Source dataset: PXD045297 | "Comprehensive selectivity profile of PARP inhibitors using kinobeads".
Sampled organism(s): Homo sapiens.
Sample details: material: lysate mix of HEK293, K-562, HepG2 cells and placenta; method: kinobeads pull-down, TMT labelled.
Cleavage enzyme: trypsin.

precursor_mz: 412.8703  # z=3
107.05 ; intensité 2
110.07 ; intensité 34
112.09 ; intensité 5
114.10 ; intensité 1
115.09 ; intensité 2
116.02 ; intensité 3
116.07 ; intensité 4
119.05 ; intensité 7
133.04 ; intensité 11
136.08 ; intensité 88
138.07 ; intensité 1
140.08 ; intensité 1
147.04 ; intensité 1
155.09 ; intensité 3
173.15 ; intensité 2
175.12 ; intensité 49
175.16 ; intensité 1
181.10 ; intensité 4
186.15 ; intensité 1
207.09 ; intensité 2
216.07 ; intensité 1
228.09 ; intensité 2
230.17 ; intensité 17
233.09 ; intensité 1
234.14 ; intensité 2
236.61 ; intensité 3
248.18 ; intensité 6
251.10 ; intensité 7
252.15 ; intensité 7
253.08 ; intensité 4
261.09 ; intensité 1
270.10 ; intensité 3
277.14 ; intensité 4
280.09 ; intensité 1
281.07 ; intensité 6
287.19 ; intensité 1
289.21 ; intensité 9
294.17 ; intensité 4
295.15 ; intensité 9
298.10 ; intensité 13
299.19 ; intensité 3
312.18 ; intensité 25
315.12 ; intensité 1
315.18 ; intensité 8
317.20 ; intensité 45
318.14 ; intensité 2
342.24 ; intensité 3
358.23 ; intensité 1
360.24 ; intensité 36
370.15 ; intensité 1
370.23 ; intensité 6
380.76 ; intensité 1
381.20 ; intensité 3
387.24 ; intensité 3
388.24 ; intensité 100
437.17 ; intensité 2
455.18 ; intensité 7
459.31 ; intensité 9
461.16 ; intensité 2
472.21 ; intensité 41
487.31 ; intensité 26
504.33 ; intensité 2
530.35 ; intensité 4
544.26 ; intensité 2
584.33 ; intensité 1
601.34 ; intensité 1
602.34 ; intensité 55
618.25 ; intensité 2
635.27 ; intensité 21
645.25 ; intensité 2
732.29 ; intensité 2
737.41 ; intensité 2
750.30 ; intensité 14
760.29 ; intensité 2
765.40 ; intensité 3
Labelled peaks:
mz,ion
175.12,y1
312.18,y2
472.21,y3
236.61,y3^2+
635.27,y4
318.14,y4^2+
750.30,y5
317.20,b1
388.24,b2
487.31,b3
602.34,b4
765.40,b5
294.17,y2-H2O
295.15,y2-NH3
455.18,y3-NH3
228.09,y3-NH3^2+
618.25,y4-NH3
732.29,y5-H2O
370.23,b2-H2O
584.33,b4-H2O
289.21,a1
360.24,a2
459.31,a3
737.41,a5
270.10,internal C[+57.0215]H-CO
298.10,internal C[+57.0215]H
461.16,internal YC[+57.0215]H
110.07,immonium H
112.09,immonium R-NH3
133.04,immonium C(cam)
136.08,immonium Y
230.17,cleaved tag
Peptide candidates:
  [+229.1629]-SAVDYC[+57.0215]HR, 0.99
Modified residues: a TMT 6/10/11-plex tag on the N-terminus and carbamidomethylation on C6 | Elemental formula: C49[13C]4H82N15[15N]O16S | Mass error: -2.4 ppm | Bond coverage: 7 of 7 | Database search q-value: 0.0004 | Organism: Homo sapiens | Measured neutral mass: 1235.589 Da